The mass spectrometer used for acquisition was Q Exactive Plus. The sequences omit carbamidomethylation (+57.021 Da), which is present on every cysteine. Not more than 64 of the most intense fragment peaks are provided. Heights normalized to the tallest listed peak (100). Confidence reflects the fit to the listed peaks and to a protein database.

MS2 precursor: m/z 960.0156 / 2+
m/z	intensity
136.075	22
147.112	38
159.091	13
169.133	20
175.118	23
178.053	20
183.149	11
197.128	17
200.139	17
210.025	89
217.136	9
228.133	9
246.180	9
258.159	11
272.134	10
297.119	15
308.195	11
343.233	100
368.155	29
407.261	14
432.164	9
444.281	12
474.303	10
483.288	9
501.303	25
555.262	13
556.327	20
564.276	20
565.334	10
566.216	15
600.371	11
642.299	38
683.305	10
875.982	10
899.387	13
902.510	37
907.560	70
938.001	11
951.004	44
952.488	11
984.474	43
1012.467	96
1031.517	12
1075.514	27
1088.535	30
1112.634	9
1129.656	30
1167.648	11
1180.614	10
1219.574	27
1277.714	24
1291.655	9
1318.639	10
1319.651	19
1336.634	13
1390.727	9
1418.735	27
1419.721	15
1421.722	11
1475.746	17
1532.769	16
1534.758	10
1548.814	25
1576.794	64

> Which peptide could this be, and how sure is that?
- DRCPLPCIPPLVGTPVK 99%

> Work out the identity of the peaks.
147.112 is y1 | 169.133 is int. PV-CO | 197.128 is int. PV | 246.180 is y2 | 272.134 is b2 | 308.195 is int. PLP | 343.233 is y3 | 407.261 is int. PPLV | 432.164 is b3 | 444.281 is y4 | 483.288 is y5-H2O | 501.303 is y5 | 555.262 is b9++ | 565.334 is int. PPLVGT | 600.371 is y6 | 642.299 is b5 | 899.387 is b7 | 902.510 is y16++ | 907.560 is y9 | 951.004 is precursor-H2O++ | 984.474 is a8 | 1012.467 is b8 | 1277.714 is y12 | 1291.655 is a11 | 1319.651 is b11 | 1390.727 is a12 | 1418.735 is b12 | 1419.721 is b12 iso1 | 1475.746 is b13 | 1548.814 is a14 | 1576.794 is b14

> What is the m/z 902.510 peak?
For m/z 902.510, the assignment is y16++: the last 16 residues (RCPLPCIPPLVGTPVK), charge 2+.

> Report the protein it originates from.
Rac GTPase-activating protein 1 (Racgap1, Q9WVM1), residues 330 to 346.

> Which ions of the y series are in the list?
y1, y2, y3, y4, y5, y6, y9, y12 and y16.

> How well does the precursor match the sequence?
The deviation from the calculated m/z of 960.0157 is -0.1 ppm.